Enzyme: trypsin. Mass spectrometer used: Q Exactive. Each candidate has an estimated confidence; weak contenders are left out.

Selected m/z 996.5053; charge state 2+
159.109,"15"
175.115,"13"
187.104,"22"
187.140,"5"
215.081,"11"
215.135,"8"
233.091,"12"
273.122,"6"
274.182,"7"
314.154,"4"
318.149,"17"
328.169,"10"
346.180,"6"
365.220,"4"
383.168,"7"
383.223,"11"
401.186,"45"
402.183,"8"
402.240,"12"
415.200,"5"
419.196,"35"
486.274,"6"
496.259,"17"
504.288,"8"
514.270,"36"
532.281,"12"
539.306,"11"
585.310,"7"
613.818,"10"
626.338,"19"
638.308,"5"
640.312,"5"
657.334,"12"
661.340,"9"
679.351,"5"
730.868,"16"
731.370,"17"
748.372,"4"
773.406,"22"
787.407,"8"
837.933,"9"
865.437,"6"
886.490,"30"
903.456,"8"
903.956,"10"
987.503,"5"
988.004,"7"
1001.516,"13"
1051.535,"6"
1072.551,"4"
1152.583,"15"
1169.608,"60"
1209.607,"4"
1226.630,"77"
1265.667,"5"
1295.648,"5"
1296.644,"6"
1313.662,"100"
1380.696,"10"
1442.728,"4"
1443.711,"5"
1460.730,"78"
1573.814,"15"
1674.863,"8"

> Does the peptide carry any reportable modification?
Nope.

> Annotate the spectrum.
y12 1313.662
y13 1460.730
y11 1226.630
y10 1169.608
b4-H2O 401.186
b5-H2O 514.270
b4 419.196
y7 886.490
y6 773.406
y5 626.338
b3 318.149
y13^2 13C 731.370
y13^2 730.868
y14 1573.814
y10-NH3 1152.583
y8 1001.516
internal MT 233.091
b5 532.281
y12^2 657.334
internal MT-H2O 215.081
y4 539.306
y11^2 613.818
y16^2 13C 903.956
internal MTL-H2O 328.169
y15^2 837.933
b6-H2O 661.340
y15 1674.863
y14^2 787.407
internal TL 215.135
y16^2 903.456
a5 504.288
b4-H2O 13C 402.183
p-H2O^2 13C 988.004
y10^2 585.310
y12-NH3 1296.644
internal MTL 346.180
internal TL-CO 187.140
p-H2O^2 987.503
y13-NH3 1443.711
b6 679.351
y12-H2O 1295.648
b7-H2O 748.372
y11-NH3 1209.607
y9 1072.551
y13-H2O 1442.728

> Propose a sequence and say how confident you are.
SVMTLFSGPADIFSHQVR (99%)

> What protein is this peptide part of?
Stringent starvation protein A (sspA, A0A6L9JJN5), residues 9 to 26.

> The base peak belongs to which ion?
Ion: y12. m/z: 1313.662. Corresponds to the last 12 residues (SGPADIFSHQVR), charge 1+.

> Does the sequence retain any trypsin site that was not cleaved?
None present.

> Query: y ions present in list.
y4, y5, y6, y7, y8, y9, y10, y11, y12, y13, y14, y15 and y16.